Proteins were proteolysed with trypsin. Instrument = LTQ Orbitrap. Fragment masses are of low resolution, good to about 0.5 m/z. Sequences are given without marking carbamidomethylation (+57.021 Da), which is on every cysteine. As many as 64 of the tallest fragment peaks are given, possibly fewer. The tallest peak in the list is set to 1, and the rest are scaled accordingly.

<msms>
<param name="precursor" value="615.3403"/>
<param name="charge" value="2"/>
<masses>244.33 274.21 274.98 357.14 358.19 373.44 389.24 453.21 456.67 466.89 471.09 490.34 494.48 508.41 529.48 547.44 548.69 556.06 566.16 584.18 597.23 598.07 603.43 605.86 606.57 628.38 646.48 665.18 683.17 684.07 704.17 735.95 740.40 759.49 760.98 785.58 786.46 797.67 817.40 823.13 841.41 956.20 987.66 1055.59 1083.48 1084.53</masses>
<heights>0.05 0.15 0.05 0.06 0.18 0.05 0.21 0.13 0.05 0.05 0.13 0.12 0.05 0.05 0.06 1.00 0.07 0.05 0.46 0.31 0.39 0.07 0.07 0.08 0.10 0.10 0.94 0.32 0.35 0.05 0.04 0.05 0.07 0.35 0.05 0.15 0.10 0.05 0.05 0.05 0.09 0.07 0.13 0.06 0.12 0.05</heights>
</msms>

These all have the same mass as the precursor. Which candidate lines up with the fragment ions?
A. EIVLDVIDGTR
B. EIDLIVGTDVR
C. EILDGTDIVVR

B, peptide EIDLIVGTDVR. Series b and y, matched ions: 3 for A, 16 for B and 8 for C.

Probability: 99%
Explained peaks: 274.21 (y2), 358.19 (b3), 389.24 (y3), 453.21 (b4-H2O), 471.09 (b4), 490.34 (y4), 494.48 (y9^2+), 547.44 (y5), 584.18 (b5), 606.57 (precursor-H2O^2+), 628.38 (y6-H2O), 646.48 (y6), 683.17 (b6), 684.07 (b6 isotope), 740.40 (b7), 759.49 (y7), 841.41 (b8), 987.66 (y9), 1055.59 (b10), 1083.48 (y10-NH3), 1084.53 (y10-NH3 isotope)